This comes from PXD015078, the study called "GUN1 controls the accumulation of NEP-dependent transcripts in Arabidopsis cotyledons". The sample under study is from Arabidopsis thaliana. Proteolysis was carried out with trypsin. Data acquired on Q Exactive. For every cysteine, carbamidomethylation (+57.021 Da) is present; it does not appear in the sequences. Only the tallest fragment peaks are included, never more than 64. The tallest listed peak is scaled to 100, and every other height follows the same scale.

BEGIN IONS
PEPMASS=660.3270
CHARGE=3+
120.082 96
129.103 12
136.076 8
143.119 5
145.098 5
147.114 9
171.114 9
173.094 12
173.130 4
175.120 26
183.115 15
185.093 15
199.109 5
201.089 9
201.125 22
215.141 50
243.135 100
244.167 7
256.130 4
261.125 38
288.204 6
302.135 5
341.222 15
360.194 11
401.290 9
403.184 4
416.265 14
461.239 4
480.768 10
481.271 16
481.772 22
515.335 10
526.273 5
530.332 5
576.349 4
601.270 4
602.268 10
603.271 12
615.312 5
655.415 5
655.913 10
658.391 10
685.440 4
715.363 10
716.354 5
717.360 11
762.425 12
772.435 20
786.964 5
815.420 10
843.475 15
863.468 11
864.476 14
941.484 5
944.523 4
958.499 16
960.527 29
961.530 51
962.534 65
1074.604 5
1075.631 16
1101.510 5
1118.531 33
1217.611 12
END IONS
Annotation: 120.082 (F immonium), 261.125 (b2), 1118.531 (y9), 175.120 (y1), 772.435 (y6), 958.499 (y8), 843.475 (y7), 1217.611 (y10), 360.194 (b3), 658.391 (y5), 401.290 (y3), 288.204 (y2), 530.332 (y4), 1101.510 (y9-NH3), 615.312 (b6-H2O), 302.135 (int(TAE)), 403.184 (int(TTAE)), 461.239 (b4)
Rank 1: [+42.0106]-AFVTTAEVCDANQELIR (confident, 99%)
Chemical formula: C84H135N23O30S
Theoretical neutral mass: 1977.9466 Da
Precursor error: +6.3 ppm
Protein match: Putative 4-hydroxy-4-methyl-2-oxoglutarate aldolase 2 (At5g16450, Q9FFE0)